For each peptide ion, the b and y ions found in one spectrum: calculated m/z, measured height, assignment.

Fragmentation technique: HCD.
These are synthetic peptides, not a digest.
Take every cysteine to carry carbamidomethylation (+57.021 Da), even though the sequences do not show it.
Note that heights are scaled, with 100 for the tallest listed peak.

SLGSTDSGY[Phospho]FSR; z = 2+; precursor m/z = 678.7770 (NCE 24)
[175.119]=3.0 = y(1)
[201.123]=45.0 = b(2)
[258.145]=21.0 = b(3)
[262.151]=5.0 = y(2)
[345.177]=16.0 = b(4)
[409.219]=9.0 = y(3)
[446.225]=4.0 = b(5)
[456.168]=1.0 = y(7)²⁺
[506.692]=12.0 = y(8)²⁺
[550.208]=12.0 = y(9)²⁺
[561.251]=9.0 = b(6)
[578.719]=66.0 = y(10)²⁺
[635.261]=12.0 = y(11)²⁺
[648.284]=5.0 = b(7)
[652.249]=16.0 = y(4)
[709.271]=33.0 = y(5)
[796.303]=44.0 = y(6)
[911.329]=54.0 = y(7)
[948.335]=2.0 = b(9)
[1012.377]=46.0 = y(8)
[1099.409]=19.0 = y(9)
[1156.431]=100.0 = y(10)

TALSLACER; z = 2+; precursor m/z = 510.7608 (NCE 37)
[173.092]=56.0 = b(2)
[175.119]=17.0 = y(1)
[286.176]=5.0 = b(3)
[304.162]=4.0 = y(2)
[373.208]=2.0 = b(4)
[464.192]=13.0 = y(3)
[535.229]=42.0 = y(4)
[648.313]=37.0 = y(5)
[735.345]=100.0 = y(6)
[848.429]=46.0 = y(7)
[919.467]=5.0 = y(8)

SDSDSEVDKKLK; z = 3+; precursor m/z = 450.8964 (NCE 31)
[147.113]=32.0 = y(1)
[203.066]=47.0 = b(2)
[260.197]=11.0 = y(2)
[290.098]=5.0 = b(3)
[365.745]=7.0 = y(6)²⁺
[388.292]=12.0 = y(3)
[430.266]=4.0 = y(7)²⁺
[473.782]=43.0 = y(8)²⁺
[516.387]=11.0 = y(4)
[531.295]=29.0 = y(9)²⁺
[574.812]=100.0 = y(10)²⁺
[631.414]=18.0 = y(5)
[632.325]=40.0 = y(11)²⁺
[730.482]=16.0 = y(6)
[859.525]=5.0 = y(7)
[946.557]=8.0 = y(8)

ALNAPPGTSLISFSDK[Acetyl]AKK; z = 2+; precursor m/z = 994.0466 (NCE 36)
[147.113]=11.0 = y(1)
[185.128]=46.0 = b(2)
[275.208]=11.0 = y(2)
[299.171]=86.0 = b(3)
[346.245]=7.0 = y(3)
[370.208]=20.0 = b(4)
[467.261]=6.0 = b(5)
[516.350]=25.0 = y(4)
[631.377]=11.0 = y(5)
[718.409]=17.0 = y(6)
[760.920]=18.0 = y(14)²⁺
[809.446]=100.0 = y(15)²⁺
[865.478]=21.0 = y(7)
[952.510]=59.0 = y(8)
[1065.594]=25.0 = y(9)
[1423.779]=9.0 = y(13)
[1471.743]=8.0 = b(15)
[1520.832]=47.0 = y(14)
[1617.885]=29.0 = y(15)

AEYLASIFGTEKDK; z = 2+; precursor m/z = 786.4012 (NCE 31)
[147.113]=54.0 = y(1)
[201.087]=76.0 = b(2)
[262.140]=9.0 = y(2)
[364.150]=98.0 = b(3)
[390.235]=22.0 = y(3)
[477.234]=25.0 = b(4)
[519.277]=11.0 = y(4)
[548.271]=18.0 = b(5)
[604.830]=16.0 = y(11)²⁺
[620.325]=11.0 = y(5)
[677.346]=46.0 = y(6)
[686.361]=33.0 = y(12)²⁺
[824.415]=67.0 = y(7)
[937.499]=31.0 = y(8)
[1024.531]=81.0 = y(9)
[1095.568]=100.0 = y(10)
[1208.652]=31.0 = y(11)
[1371.715]=15.0 = y(12)

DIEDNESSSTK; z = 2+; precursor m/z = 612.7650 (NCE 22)
[147.113]=3.0 = y(1)
[229.118]=53.0 = b(2)
[248.160]=3.0 = y(2)
[358.161]=15.0 = b(3)
[422.225]=4.0 = y(4)
[473.188]=5.0 = b(4)
[498.709]=22.0 = y(9)²⁺
[509.257]=12.0 = y(5)
[638.299]=4.0 = y(6)
[716.273]=4.0 = b(6)
[752.342]=17.0 = y(7)
[867.369]=42.0 = y(8)
[996.412]=100.0 = y(9)

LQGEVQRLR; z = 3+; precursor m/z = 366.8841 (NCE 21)
[175.119]=1.0 = y(1)
[242.150]=6.0 = b(2)
[336.219]=3.0 = y(5)²⁺
[400.741]=1.0 = y(6)²⁺
[429.251]=100.0 = y(7)²⁺
[493.281]=61.0 = y(8)²⁺